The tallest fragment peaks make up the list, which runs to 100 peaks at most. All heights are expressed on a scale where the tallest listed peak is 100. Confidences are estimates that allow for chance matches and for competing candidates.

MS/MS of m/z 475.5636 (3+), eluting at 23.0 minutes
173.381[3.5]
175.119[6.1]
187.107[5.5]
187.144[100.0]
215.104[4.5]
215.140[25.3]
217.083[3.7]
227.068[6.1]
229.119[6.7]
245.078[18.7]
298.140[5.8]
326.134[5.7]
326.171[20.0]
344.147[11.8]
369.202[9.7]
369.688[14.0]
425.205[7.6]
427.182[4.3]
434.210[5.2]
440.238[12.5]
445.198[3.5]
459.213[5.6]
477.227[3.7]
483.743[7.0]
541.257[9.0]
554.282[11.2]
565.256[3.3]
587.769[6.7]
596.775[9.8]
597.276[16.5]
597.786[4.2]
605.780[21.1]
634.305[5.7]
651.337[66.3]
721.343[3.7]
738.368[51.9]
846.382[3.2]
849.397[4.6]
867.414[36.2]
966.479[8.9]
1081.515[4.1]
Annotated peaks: [(187.144, "a2"), (651.337, "y6"), (738.368, "y7"), (867.414, "y8"), (215.140, "b2"), (605.780, "y11^2+"), (326.171, "y6^2+"), (245.078, "ED internal"), (369.688, "y7^2+"), (440.238, "y4"), (344.147, "EDV internal"), (554.282, "y5"), (596.775, "y11-18^2+"), (369.202, "y3"), (541.257, "y10^2+"), (966.479, "y9"), (425.205, "y8-18^2+"), (483.743, "y9^2+"), (229.119, "VE internal"), (227.068, "ED-18 internal"), (175.119, "y1"), (634.305, "y6-17"), (326.134, "EDV-18 internal"), (459.213, "b4"), (434.210, "y8^2+"), (849.397, "y8-18"), (215.104, "DV internal"), (1081.515, "y10"), (217.083, "ES internal"), (721.343, "y7-17")]
Candidate sequences:
1) TLEDVESPNAGHR - secure
Formula: C58H93N19O23
Calculated mass: 1423.6692 Da
Precursor mass error: -0.1 ppm
Source protein: Uncharacterized protein (FEAC_23950, A0A0D8FRE1)
Position in protein: 70-82
Measured neutral mass: 1423.669 Da
Order taken from the database: T1-L2, G11-H12

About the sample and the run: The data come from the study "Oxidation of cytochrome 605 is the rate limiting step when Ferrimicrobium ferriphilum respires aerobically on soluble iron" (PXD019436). The origin of the sample is Ferrimicrobium acidiphilum DSM 19497. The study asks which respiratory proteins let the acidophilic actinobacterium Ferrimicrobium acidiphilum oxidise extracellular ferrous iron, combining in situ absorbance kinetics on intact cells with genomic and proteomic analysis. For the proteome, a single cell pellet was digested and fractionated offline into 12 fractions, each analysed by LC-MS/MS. Recorded for this sample: strain: DSM 19497; material: cells. Digestion of the proteins employed trypsin. Note that the data were acquired on Orbitrap Fusion with HCD fragmentation.